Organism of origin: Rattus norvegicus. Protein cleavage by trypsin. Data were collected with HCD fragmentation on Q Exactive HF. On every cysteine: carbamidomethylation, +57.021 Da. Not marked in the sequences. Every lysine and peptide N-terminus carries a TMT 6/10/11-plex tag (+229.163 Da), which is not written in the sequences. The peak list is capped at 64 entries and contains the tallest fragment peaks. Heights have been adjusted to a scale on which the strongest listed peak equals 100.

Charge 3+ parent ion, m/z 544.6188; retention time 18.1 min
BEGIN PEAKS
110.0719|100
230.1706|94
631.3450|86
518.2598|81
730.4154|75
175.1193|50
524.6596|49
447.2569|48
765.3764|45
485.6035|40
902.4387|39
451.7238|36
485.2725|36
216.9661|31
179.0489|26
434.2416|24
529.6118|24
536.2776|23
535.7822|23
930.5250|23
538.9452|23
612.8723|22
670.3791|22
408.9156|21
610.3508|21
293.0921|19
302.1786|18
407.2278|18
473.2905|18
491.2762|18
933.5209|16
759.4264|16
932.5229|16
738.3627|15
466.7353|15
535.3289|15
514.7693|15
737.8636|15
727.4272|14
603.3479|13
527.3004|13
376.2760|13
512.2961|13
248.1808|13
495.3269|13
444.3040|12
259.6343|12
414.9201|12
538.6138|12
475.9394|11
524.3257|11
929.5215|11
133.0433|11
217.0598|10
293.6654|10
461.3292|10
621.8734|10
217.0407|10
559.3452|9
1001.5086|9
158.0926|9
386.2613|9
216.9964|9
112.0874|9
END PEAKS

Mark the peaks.
  179.0489 y1
  293.0921 y2
  765.3764 y4
  902.4387 y5
  451.7238 y5++
  1001.5086 y6
  518.2598 b2
  631.3450 b3
  730.4154 b4
  434.2416 b5++
  612.8723 b6++
  670.3791 b7++
  603.3479 a3
  538.6138 precursor-H2O+++
  538.9452 precursor-NH3+++
  473.2905 int KN[Deamidated]
  495.3269 int HK
  610.3508 int HKN[Deamidated]
  110.0719 imm H
  133.0433 imm C(cam)
  230.1706 cleaved tag

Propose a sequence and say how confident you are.
* CQIVHKN[Deamidated]NC	firm, 98%

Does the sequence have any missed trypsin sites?
missed=1; after K6.